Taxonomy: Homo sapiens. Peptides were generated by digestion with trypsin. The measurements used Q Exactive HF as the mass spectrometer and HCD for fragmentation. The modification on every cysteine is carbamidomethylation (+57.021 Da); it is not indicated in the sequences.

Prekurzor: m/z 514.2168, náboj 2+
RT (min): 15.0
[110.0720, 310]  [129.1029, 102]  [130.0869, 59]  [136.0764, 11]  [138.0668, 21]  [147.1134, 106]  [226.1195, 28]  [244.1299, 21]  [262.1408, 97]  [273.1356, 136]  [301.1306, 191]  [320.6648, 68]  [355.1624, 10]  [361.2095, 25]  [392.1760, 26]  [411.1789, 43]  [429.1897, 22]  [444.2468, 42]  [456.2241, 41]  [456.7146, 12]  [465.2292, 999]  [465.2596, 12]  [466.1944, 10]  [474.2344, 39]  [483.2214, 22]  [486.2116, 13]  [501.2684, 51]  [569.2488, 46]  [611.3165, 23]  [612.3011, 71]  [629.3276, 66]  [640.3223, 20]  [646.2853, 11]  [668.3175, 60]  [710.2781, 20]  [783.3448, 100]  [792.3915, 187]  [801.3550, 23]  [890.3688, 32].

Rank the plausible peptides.
HYQGT(+79.97)VDK [very high, 99%]

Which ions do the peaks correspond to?
465.2292: p-H3PO4^2, 110.0720: imm H, 301.1306: b2, 792.3915: y7-H3PO4, 273.1356: a2, 147.1134: y1, 129.1029: y1-H2O, 783.3448: b7-H3PO4, 262.1408: y2, 629.3276: y6-H3PO4, 668.3175: b6-H3PO4, 130.0869: y1-NH3, 501.2684: y5-H3PO4, 569.2488: b5-H3PO4, 411.1789: b3-H2O, 444.2468: y4-H3PO4, 890.3688: y7, 392.1760: b7-H3PO4^2, 361.2095: y3, 429.1897: b3, 244.1299: y2-H2O, 710.2781: y6-NH3, 486.2116: b4, 136.0764: imm Y

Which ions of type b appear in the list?
b2, b3 and b4.

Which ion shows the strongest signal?
Peak m/z 465.2292 -> p-H3PO4^2: the whole peptide after loss of phosphoric acid.

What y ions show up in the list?
y1, y2, y3 and y7.

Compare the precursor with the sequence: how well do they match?
We calculate m/z 514.2159, so the error is +1.8 ppm.